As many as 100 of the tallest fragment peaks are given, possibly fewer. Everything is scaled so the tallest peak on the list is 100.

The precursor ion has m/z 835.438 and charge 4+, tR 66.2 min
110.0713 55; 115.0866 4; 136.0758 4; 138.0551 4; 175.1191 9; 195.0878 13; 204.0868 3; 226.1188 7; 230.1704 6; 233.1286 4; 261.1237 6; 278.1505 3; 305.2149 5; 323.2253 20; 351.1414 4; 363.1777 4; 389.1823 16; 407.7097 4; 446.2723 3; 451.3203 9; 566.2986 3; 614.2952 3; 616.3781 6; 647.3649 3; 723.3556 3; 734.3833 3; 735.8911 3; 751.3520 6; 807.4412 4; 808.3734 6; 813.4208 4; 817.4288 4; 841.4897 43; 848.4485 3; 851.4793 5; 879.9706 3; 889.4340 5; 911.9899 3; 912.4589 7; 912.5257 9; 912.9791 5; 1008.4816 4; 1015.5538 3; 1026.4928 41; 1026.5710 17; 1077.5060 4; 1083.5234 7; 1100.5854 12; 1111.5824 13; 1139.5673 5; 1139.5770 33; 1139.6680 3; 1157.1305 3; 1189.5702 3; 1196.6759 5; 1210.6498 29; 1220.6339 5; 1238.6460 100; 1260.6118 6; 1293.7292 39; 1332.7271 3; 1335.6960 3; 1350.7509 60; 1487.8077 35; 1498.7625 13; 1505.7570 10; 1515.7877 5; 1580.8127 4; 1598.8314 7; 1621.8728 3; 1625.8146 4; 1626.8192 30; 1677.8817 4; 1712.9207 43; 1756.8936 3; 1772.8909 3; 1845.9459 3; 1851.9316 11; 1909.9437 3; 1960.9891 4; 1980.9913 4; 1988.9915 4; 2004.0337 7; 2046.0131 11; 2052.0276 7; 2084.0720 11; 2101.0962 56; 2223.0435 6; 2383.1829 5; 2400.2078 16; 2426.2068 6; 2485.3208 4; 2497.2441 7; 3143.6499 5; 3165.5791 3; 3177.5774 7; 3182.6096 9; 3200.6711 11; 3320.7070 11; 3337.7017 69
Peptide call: [+304.2071]-HGGGSGGPDLVPYQPQHGPGLNAPQGLASLR
Match probability: 99%
Mods: a TMTpro tag on the N-terminus
Explained intensity: 70%
Cleavages seen: 17 of 30
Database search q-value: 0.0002
Protein: Protein bassoon (Bsn, O88778)
Protein's organism: Rattus norvegicus
Observed mass: 3337.723 Da
Order not shown by the fragments: H1-G7, P8-D9, P15-Q16, G20-L21, P24-Q25, G26-L27, A28-L30
Assigned peaks: 110.0713 [Imm-H], 136.0758 [Imm-Y], 175.1191 [y1], 195.0878 [internal HG], 226.1188 [internal QP], 233.1286 [internal PY-CO], 261.1237 [internal PY], 305.2149 [cleaved tag], 363.1777 [internal PQH], 389.1823 [internal PYQ], 407.7097 [b7^2], 446.2723 [y4], 614.2952 [internal PYQPQ], 616.3781 [y6], 647.3649 [y13^2], 735.8911 [y15-NH3^2], 751.3520 [internal PYQPQH], 841.4897 [y8], 848.4485 [y17-NH3^2], 911.9899 [y18-H2O^2], 912.5257 [y9], 1008.4816 [b9-H2O], 1026.4928 [b9], 1026.5710 [y10], 1100.5854 [y21^2], 1111.5824 [a10], 1139.5770 [b10], 1157.1305 [y22^2], 1196.6759 [y12], 1210.6498 [a11], 1220.6339 [b11-H2O], 1238.6460 [b11], 1293.7292 [y13], 1335.6960 [b12], 1350.7509 [y14], 1487.8077 [y15], 1498.7625 [b13], 1598.8314 [y16-NH3], 1626.8192 [b14], 1712.9207 [y17], 1851.9316 [b16], 1960.9891 [a17], 1988.9915 [b17], 2004.0337 [y19], 2046.0131 [b18], 2084.0720 [y20-NH3], 2101.0962 [y20]

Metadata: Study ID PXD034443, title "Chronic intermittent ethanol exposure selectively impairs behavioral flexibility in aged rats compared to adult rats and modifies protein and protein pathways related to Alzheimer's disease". Material from Rattus norvegicus was analysed. Sample details: material: hippocampus; time: young adult (8 weeks old at start); tmt mix: ethanol gavage and water gavage rats; fraction: 1. The enzyme used for digestion was trypsin. Spectra from Q Exactive HF.